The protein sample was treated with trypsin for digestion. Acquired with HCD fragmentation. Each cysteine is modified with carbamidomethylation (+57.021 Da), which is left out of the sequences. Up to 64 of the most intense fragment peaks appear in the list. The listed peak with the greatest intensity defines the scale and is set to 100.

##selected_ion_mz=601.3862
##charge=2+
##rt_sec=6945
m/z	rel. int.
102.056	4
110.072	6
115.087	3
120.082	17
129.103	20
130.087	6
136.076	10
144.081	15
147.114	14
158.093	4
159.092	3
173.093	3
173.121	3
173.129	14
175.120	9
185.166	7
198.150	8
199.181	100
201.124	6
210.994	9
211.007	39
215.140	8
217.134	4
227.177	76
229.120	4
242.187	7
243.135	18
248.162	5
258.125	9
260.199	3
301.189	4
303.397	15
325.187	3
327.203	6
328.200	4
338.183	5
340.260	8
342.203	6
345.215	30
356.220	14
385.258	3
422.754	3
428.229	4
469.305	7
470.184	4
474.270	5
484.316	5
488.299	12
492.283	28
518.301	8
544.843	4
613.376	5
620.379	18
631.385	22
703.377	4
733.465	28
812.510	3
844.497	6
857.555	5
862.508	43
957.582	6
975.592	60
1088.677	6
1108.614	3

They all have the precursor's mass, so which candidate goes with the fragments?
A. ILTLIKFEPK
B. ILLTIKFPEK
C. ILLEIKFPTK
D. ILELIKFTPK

Choice C (ILLEIKFPTK).

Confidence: confident
Peaks accounted for: 102.056 (Imm-E), 120.082 (Imm-F), 129.103 (y1-H2O), 130.087 (y1-NH3), 147.114 (y1), 199.181 (a2), 215.140 (int(LE-CO)), 227.177 (b2), 242.187 (int(IK)), 243.135 (int(LE)), 248.162 (y2), 327.203 (y3-H2O), 340.260 (b3), 345.215 (y3), 356.220 (int(LLE)), 422.754 (y7-H2O++), 469.305 (b4), 474.270 (y4-H2O), 484.316 (int(LEIK)), 488.299 (y8++), 492.283 (y4), 518.301 (int(EIKF)), 544.843 (y9++), 620.379 (y5), 733.465 (y6), 844.497 (y7-H2O), 857.555 (b7), 862.508 (y7), 957.582 (y8-H2O), 975.592 (y8), 1088.677 (y9)